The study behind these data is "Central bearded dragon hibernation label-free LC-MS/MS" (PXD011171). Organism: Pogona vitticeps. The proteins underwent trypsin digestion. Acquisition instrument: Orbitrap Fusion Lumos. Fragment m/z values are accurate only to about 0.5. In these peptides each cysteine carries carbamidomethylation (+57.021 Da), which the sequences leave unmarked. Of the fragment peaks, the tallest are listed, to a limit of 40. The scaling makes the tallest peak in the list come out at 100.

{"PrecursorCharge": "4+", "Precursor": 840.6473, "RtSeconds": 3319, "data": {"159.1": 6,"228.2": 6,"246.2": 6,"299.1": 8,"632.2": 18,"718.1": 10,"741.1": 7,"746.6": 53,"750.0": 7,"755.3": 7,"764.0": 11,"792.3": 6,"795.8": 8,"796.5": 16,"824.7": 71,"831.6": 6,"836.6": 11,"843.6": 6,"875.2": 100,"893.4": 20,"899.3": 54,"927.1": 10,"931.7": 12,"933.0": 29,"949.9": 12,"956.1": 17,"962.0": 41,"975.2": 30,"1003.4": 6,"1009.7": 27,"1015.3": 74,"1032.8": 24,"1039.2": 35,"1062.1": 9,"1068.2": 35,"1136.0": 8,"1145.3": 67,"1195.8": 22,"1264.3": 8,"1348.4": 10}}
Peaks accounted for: b2 at 159.1; b3-H2O at 228.2; b3 at 246.2; b4-H2O at 299.1; y11++ at 632.2; y13++ at 718.1; y14++ at 746.6; b15++ at 750.0; y22+++ at 764.0; y15++ at 795.8; y16++ at 824.7; y17++ at 875.2; y26+++ at 899.3; y18++ at 931.7; y27+++ at 933.0; y28-H2O+++ or y28-NH3+++ at 956.1; y28+++ at 962.0; y19++ at 975.2; y29+++ at 1015.3; y20++ at 1032.8; y30+++ at 1039.2; y31-H2O+++ at 1062.1; y31+++ at 1068.2; y22-H2O++ at 1136.0; y22++ at 1145.3; y23++ at 1195.8; y24++ at 1264.3; y26++ at 1348.4
Plausible peptides:
1. SASACSTPAHTPQDSLTGVGGDVQEAFAQGTRR (confidence 0.99)
Theoretical neutral mass: 3358.5596 Da
Precursor error: +0.1 ppm
Matched intensity: 85%
Bond coverage: 18 of 32
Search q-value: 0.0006
Organism: Pogona vitticeps